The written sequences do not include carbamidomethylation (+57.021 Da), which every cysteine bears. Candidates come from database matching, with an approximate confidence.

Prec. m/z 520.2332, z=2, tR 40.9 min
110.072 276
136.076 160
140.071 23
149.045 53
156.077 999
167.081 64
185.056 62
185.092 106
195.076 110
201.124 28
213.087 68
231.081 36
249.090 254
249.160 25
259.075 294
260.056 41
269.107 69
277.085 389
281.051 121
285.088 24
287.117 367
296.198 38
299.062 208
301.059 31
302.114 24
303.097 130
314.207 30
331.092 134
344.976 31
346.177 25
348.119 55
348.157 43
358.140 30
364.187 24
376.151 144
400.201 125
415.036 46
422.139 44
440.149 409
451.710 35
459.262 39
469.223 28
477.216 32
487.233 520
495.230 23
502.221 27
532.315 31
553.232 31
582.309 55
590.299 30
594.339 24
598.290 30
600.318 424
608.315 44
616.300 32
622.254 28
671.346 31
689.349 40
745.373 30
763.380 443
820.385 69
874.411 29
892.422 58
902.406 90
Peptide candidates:
1. M(ox)EYLSLMH, firm
PTMs: oxidation on M1
Monoisotopic mass: 1038.4514 Da
Backbone bonds with an ion: 7 of 7
Protein: NCK-interacting protein with SH3 domain (NCKIPSD, Q9NZQ3)
Location: 658-665
Species: Homo sapiens
Explained peaks: 156.08 y1; 287.12 y2; 400.20 y3; 487.23 y4; 600.32 y5; 763.38 y6; 892.42 y7; 277.09 b2; 440.15 b3; 553.23 b4; 269.11 y2-H2O; 469.22 y4-H2O; 582.31 y5-H2O; 745.37 y6-H2O; 874.41 y7-H2O; 213.09 b2-CH4SO; 259.08 b2-H2O; 376.15 b3-CH4SO; 422.14 b3-H2O; 622.25 b5-H2O; 689.35 b6-CH4SO; 820.39 b7-CH4SO; 249.09 a2; 201.12 int. LS; 296.20 int. LSL-H2O; 314.21 int. LSL; 346.18 int. YLS-H2O; 364.19 int. YLS; 110.07 Imm-H; 136.08 Imm-Y

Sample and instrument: The origin of the sample is Homo sapiens. The method of fragmentation was HCD.